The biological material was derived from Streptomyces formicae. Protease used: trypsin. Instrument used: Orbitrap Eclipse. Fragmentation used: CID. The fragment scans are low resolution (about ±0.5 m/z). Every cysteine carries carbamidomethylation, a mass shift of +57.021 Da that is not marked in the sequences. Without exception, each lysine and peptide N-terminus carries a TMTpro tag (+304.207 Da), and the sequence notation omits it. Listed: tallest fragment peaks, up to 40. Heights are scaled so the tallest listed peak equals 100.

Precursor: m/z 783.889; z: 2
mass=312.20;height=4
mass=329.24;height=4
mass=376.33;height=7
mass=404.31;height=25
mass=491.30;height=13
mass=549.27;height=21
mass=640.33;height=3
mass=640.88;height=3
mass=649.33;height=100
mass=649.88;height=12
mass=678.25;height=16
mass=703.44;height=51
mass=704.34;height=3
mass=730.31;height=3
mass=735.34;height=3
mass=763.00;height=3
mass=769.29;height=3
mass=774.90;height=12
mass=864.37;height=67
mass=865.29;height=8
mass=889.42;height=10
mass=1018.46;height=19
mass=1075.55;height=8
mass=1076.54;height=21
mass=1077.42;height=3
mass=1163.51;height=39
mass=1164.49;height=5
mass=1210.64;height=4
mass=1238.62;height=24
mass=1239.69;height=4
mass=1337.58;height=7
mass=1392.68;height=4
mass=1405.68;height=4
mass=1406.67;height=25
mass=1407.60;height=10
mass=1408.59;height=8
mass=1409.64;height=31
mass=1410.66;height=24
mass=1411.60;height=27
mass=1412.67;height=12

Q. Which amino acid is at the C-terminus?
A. Arginine, R.

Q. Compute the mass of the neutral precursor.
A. 1565.763 Da. Working: subtract the proton mass 1.00728 from the m/z, then multiply by 2.

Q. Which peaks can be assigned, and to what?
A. 329.24 y(3)+ +PGR, 549.27 y(5)+ +GY, 678.25 y(6)+ +E, 864.37 y(8)+ +GE, 1076.54 y(10)+ +PD, 1163.51 y(11)+ +S, 404.31 b(1)+ +V, 491.30 b(2)+ +S, 703.44 b(4)+ +PD, 889.42 b(6)+ +GE, 1018.46 b(7)+ +E, 1075.55 b(8)+ +G, 1238.62 b(9)+ +Y, 1392.68 b(11)+ +PG, 312.20 y(3)-NH3+, 376.33 a(1)+, 1210.64 a(9)+, 774.90 precursor-H2O++, 704.34 b(4)+ M+1, 865.29 y(8)+ M+1, 1077.42 y(10)+ M+1, 1164.49 y(11)+ M+1, 1239.69 b(9)+ M+1

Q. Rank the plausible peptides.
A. VSPDGEEGYPGR
Certainty: 0.99

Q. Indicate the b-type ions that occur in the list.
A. b1, b2, b4, b6, b7, b8, b9 and b11.

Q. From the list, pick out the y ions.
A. y3, y5, y6, y8, y10 and y11.

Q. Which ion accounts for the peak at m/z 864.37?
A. Assignment for m/z 864.37: y(8)+, i.e. the last 8 residues (GEEGYPGR), charge 1+.

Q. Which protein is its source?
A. Aldose 1-epimerase (KY5_2471, A0A291Q701), residues 130 to 141.